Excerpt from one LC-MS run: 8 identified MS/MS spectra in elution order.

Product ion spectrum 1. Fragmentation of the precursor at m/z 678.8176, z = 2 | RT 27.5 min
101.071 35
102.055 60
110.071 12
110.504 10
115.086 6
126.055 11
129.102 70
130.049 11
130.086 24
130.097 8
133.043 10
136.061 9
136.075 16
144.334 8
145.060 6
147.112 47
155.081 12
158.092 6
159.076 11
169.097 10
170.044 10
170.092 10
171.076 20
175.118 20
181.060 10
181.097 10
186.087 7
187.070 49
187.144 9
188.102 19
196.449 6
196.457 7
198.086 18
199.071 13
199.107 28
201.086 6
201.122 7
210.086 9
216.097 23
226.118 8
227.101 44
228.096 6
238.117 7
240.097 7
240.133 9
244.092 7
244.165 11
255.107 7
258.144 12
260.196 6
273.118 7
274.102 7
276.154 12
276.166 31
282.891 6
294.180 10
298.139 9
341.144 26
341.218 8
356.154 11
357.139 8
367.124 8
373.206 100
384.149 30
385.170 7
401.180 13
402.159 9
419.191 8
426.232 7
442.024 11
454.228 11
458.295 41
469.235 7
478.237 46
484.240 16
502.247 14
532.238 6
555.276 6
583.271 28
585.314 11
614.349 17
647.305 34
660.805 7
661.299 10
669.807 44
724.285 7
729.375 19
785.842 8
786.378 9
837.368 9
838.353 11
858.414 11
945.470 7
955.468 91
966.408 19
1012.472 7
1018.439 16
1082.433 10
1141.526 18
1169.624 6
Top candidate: QSGEPENLEPEK
Confidence: confident, 99%
Lower-ranked matches: none
Explained intensity: 61%
Residues whose order the peaks leave open: Q1-S2, N7-L8
Interpreted peaks: [(147.112, "y1"), (276.154, "y2"), (373.206, "y3"), (502.247, "y4"), (729.375, "y6"), (858.414, "y7"), (955.468, "y8"), (478.237, "y8^2"), (1141.526, "y10"), (216.097, "b2"), (273.118, "b3"), (402.159, "b4"), (129.102, "y1-H2O"), (130.086, "y1-NH3"), (258.144, "y2-H2O"), (484.240, "y4-H2O"), (469.235, "y8-H2O^2"), (198.086, "b2-H2O"), (199.071, "b2-NH3"), (255.107, "b3-H2O"), (384.149, "b4-H2O"), (724.285, "b7-H2O"), (837.368, "b8-H2O"), (838.353, "b8-NH3"), (966.408, "b9-H2O"), (101.071, "a1"), (188.102, "a2"), (669.807, "parent-H2O^2"), (145.060, "internal-SG"), (159.076, "internal-GE-CO"), (187.070, "internal-GE"), (199.107, "internal-EP-CO"), (227.101, "internal-EP"), (244.092, "internal-EN"), (274.102, "internal-SGE"), (341.144, "internal-PEN"), (454.228, "internal-PENL"), (583.271, "internal-PENLE"), (102.055, "immonium E")]

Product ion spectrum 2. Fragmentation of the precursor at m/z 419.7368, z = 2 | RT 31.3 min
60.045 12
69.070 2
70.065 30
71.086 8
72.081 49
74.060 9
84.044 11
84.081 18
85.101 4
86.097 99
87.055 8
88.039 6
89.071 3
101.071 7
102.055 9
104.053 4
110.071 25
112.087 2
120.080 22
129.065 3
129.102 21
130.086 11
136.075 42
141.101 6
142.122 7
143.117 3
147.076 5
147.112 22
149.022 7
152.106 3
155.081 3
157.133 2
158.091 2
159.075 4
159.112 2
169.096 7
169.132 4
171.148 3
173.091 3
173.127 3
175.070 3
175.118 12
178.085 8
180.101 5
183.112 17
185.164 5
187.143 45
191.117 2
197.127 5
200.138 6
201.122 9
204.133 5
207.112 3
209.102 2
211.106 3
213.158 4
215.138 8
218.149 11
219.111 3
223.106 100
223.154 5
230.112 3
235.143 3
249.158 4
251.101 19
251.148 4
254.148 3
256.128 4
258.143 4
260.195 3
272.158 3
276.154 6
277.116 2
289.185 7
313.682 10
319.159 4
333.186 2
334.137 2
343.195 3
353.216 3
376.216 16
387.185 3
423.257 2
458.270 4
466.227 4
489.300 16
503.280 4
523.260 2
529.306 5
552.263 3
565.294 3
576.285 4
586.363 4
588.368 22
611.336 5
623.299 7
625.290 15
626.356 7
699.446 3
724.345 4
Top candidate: SYVLSAAK
Confidence: confident, 99%
Lower-ranked matches: none
Explained intensity: 52%
Residues whose order the peaks leave open: S1-Y2
Interpreted peaks: [(147.112, "y1"), (218.149, "y2"), (289.185, "y3"), (376.216, "y4"), (489.300, "y5"), (588.368, "y6"), (251.101, "b2"), (129.102, "y1-H2O"), (130.086, "y1-NH3"), (200.138, "y2-H2O"), (201.122, "y2-NH3"), (272.158, "y3-NH3"), (180.101, "y4-NH3^2"), (60.045, "a1"), (223.106, "a2"), (159.075, "internal-SA"), (185.164, "internal-VL-CO"), (213.158, "internal-VL"), (230.112, "internal-SAA"), (343.195, "internal-LSAA"), (72.081, "immonium V"), (84.081, "immonium K-NH3"), (86.097, "immonium L/I"), (136.075, "immonium Y")]

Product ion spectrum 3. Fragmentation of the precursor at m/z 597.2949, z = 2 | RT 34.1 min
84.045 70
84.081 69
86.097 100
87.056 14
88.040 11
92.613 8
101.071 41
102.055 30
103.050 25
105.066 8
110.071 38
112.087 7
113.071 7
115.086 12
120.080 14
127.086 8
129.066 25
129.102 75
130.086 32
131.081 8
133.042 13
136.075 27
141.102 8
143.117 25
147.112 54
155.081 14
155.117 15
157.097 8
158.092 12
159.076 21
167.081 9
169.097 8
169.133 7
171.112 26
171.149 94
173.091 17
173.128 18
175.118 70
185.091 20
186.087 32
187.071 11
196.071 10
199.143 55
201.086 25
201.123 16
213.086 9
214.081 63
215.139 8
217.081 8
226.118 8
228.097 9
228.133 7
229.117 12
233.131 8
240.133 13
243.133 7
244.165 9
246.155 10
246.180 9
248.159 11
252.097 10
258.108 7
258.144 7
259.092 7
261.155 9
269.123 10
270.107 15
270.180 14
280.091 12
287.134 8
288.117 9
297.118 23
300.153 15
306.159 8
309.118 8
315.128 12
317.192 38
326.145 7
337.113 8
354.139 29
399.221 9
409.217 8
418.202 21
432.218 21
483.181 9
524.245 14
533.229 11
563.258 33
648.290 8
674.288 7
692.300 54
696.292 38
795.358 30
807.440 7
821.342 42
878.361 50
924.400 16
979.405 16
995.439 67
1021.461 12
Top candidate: VVAEVYDQDR
Confidence: confident, 99%
Lower-ranked matches: none
Explained intensity: 30%
Residues whose order the peaks leave open: Q8-D9
Interpreted peaks: [(175.118, "y1"), (418.202, "y3"), (533.229, "y4"), (696.292, "y5"), (795.358, "y6"), (924.400, "y7"), (995.439, "y8"), (199.143, "b2"), (270.180, "b3"), (399.221, "b4"), (158.092, "y1-NH3"), (171.149, "a2"), (300.153, "internal-VAE"), (84.045, "immonium E-H2O"), (88.040, "immonium D"), (101.071, "immonium Q"), (102.055, "immonium E"), (112.087, "immonium R-NH3"), (136.075, "immonium Y")]

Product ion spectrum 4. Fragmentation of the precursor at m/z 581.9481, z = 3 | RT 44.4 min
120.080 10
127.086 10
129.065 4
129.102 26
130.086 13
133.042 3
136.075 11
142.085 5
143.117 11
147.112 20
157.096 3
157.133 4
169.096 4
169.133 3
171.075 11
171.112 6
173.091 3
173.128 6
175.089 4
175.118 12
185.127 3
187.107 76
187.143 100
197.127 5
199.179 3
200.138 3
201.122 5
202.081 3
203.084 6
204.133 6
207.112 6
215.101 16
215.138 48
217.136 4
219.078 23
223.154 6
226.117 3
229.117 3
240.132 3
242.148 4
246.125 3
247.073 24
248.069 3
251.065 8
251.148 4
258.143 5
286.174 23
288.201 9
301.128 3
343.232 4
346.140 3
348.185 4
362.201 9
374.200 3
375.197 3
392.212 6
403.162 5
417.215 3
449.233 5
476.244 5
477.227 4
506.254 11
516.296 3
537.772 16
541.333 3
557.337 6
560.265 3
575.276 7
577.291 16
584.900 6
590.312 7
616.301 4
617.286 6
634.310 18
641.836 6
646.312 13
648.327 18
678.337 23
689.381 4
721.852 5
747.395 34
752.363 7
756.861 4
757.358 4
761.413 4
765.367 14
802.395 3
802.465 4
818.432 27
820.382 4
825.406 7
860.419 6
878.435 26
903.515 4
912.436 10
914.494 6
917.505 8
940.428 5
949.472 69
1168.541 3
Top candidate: DVSC[Carbamidomethyl]GANHTLVLDSQK
Confidence: confident, 99%
Lower-ranked matches: none
Explained intensity: 23%
Residues whose order the peaks leave open: D1-V2, G5-H8, S14-Q15
Interpreted peaks: [(147.112, "y1"), (362.201, "y3"), (477.227, "y4"), (590.312, "y5"), (689.381, "y6"), (802.465, "y7"), (903.515, "y8"), (641.836, "y12^2"), (721.852, "y13^2"), (765.367, "y14^2"), (215.101, "b2"), (634.310, "b12^2"), (129.102, "y1-H2O"), (130.086, "y1-NH3"), (258.143, "y2-NH3"), (173.091, "y3-NH3^2"), (756.861, "y14-NH3^2"), (187.107, "a2"), (133.042, "immonium C(cam)"), (757.358, "y14-NH3^2 M+1")]
Likely interfering peptide: DMVGIAQTGSGK, 2+, precursor 582.29. Ions: y2 204.133, b2 247.073, b3 346.140, y4 348.185, b4 403.162, y5 449.233, y6 577.291, y7 648.327, y8 761.413, y9 818.432, y10 917.505

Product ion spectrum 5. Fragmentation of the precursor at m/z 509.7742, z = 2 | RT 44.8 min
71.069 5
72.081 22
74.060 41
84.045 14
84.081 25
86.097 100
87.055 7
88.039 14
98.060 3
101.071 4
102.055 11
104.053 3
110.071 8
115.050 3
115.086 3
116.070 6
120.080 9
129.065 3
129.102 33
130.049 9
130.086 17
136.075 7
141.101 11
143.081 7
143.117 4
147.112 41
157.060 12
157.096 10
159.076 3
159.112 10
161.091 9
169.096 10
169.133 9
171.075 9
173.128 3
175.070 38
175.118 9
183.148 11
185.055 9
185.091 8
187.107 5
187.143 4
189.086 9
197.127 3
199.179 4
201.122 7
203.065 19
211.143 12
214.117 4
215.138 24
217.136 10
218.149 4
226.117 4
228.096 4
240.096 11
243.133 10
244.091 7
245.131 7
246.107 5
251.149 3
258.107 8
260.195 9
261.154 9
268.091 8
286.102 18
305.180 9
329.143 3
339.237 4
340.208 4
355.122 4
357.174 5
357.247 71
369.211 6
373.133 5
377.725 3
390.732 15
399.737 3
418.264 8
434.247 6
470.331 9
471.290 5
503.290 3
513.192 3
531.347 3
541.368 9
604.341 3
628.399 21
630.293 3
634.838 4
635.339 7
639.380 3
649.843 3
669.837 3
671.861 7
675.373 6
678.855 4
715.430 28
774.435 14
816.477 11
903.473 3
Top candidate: DSTSSALPLK
Confidence: confident, 99%
Lower-ranked matches: none
Explained intensity: 51%
Residues whose order the peaks leave open: D1-S2
Interpreted peaks: [(147.112, "y1"), (260.195, "y2"), (357.247, "y3"), (470.331, "y4"), (541.368, "y5"), (628.399, "y6"), (715.430, "y7"), (816.477, "y8"), (203.065, "b2"), (129.102, "y1-H2O"), (130.086, "y1-NH3"), (339.237, "y3-H2O"), (399.737, "y8-H2O^2"), (185.055, "b2-H2O"), (286.102, "b3-H2O"), (373.133, "b4-H2O"), (88.039, "a1"), (175.070, "a2"), (228.096, "internal-SSA-H2O"), (246.107, "internal-SSA"), (369.211, "internal-SALP"), (74.060, "immonium T"), (84.081, "immonium K-NH3"), (86.097, "immonium L/I")]
Likely interfering peptide: LENEILSAK, 2+, precursor 508.79. Ions: y2 218.149, b2 243.133, y3 305.180, b3 357.174, y4 418.264, y5 531.347, y7 774.435, y8 903.473

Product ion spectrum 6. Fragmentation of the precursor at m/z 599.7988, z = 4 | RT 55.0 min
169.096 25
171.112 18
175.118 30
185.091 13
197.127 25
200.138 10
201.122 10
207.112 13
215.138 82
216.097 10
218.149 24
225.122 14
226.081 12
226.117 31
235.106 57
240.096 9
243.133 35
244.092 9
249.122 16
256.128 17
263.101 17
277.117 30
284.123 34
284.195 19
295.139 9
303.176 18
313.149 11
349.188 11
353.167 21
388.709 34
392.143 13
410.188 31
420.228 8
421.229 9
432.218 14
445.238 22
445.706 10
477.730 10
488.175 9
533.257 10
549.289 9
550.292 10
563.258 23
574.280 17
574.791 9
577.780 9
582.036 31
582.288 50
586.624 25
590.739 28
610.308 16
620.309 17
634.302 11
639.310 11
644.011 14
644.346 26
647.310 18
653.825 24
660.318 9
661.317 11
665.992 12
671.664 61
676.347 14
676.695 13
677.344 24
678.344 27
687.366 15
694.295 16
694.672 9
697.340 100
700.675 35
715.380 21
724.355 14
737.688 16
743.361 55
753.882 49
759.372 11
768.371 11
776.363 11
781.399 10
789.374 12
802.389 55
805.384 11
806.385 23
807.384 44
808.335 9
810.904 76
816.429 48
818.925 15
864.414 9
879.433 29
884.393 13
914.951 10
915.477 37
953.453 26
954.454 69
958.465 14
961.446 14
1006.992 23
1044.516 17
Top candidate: APGASPSAHNISSAAVSDRPNFSR
Confidence: confident, 99%
Lower-ranked matches: none
Explained intensity: 40%
Residues whose order the peaks leave open: V16-D18, P20-S23
Interpreted peaks: [(175.118, "y1"), (620.309, "y5"), (388.709, "y6^2"), (574.791, "y10^2"), (610.308, "y11^2"), (653.825, "y12^2"), (697.340, "y13^2"), (753.882, "y14^2"), (810.904, "y15^2"), (879.433, "y16^2"), (586.624, "y16^3"), (914.951, "y17^2"), (958.465, "y18^2"), (1006.992, "y19^2"), (671.664, "y19^3"), (700.675, "y20^3"), (724.355, "y21^3"), (743.361, "y22^3"), (582.036, "y23^4"), (169.096, "b2"), (226.117, "b3"), (639.310, "b8"), (776.363, "b9"), (445.706, "b10^2"), (660.318, "b15^2"), (961.446, "y8-NH3"), (802.389, "y15-NH3^2"), (216.097, "internal-GAS"), (256.128, "internal-ASP"), (313.149, "internal-PGAS"), (582.288, "y23^4 M+1")]

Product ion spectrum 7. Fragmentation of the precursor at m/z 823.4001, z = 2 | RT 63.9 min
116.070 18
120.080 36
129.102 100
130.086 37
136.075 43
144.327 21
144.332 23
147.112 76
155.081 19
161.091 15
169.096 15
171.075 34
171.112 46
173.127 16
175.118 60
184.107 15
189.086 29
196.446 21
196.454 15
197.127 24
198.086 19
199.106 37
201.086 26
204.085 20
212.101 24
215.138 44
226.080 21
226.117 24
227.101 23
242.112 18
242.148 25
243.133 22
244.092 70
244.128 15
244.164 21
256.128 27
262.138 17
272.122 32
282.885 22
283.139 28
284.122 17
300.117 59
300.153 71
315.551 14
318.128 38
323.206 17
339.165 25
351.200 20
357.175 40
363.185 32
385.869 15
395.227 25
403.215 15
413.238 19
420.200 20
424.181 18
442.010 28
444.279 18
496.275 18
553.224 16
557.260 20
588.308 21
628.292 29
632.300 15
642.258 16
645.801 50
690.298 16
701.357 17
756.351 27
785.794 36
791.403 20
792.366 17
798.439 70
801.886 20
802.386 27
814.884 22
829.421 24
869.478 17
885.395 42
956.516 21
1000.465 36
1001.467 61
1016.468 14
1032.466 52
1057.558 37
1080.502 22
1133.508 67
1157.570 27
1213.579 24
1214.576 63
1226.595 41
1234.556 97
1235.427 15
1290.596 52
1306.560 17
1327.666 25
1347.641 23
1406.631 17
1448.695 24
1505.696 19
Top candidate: [Acetyl]-SAASTETSAPLPTAGSR
Confidence: fairly confident, 90%
Lower-ranked matches: none
Explained intensity: 11%
Residues whose order the peaks leave open: S1-A2, S4-E6, P10-L11, P12-S16
Interpreted peaks: [(175.118, "y1"), (588.308, "y6"), (798.439, "y8"), (869.478, "y9"), (956.516, "y10"), (1057.558, "y11"), (201.086, "b2"), (272.122, "b3"), (244.128, "a3"), (814.884, "parent-NH3^2")]

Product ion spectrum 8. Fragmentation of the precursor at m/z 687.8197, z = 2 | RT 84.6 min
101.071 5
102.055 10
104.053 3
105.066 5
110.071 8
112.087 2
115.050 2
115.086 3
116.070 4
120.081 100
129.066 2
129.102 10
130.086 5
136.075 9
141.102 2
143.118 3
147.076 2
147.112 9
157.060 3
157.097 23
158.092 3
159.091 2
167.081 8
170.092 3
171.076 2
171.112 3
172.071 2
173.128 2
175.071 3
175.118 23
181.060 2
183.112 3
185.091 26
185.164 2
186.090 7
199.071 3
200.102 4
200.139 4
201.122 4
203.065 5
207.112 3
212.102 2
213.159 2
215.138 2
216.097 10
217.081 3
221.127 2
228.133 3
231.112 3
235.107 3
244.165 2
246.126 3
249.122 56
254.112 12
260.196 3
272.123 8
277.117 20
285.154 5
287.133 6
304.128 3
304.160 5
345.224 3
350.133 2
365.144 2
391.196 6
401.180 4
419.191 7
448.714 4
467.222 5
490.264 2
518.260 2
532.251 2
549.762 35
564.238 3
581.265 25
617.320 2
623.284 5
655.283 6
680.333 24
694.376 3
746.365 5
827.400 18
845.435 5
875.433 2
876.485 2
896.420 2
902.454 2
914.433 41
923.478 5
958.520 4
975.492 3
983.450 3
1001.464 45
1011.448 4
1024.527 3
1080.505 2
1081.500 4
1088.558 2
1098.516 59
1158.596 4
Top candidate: FEPSSFVNYER
Confidence: confident, 99%
Lower-ranked matches: none
Explained intensity: 72%
Residues whose order the peaks leave open: F1-E2
Interpreted peaks: [(175.118, "y1"), (304.160, "y2"), (467.222, "y3"), (581.265, "y4"), (680.333, "y5"), (827.400, "y6"), (914.433, "y7"), (1001.464, "y8"), (1098.516, "y9"), (549.762, "y9^2"), (277.117, "b2"), (158.092, "y1-NH3"), (287.133, "y2-NH3"), (564.238, "y4-NH3"), (896.420, "y7-H2O"), (448.714, "y7-H2O^2"), (983.450, "y8-H2O"), (1080.505, "y9-H2O"), (249.122, "a2"), (147.076, "internal-SS-CO"), (157.060, "internal-SS-H2O"), (157.097, "internal-PS-CO"), (167.081, "internal-PS-H2O"), (175.071, "internal-SS"), (185.091, "internal-PS"), (207.112, "internal-SF-CO"), (235.107, "internal-SF"), (254.112, "internal-PSS-H2O"), (272.123, "internal-PSS"), (419.191, "internal-PSSF"), (518.260, "internal-PSSFV"), (102.055, "immonium E"), (112.087, "immonium R-NH3"), (120.081, "immonium F"), (136.075, "immonium Y")]

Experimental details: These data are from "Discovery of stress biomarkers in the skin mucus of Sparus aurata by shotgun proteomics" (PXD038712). Taxon: Sparus aurata. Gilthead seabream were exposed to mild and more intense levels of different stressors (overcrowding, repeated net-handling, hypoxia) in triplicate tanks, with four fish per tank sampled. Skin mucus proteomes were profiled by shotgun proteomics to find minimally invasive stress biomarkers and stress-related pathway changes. Skin mucus diluted, solubilised with DTT/EDTA buffer, cleaned up with a 2D clean-up kit, SP3 preparation, trypsin/LysC digestion; nanoLC C18 (50 cm) on Q Exactive, positive DDA top-10 HCD. Sample conditions: material: skin mucus; treatment: hypoxia. Proteins were cut into peptides with trypsin. Instrument for these spectra: Q Exactive.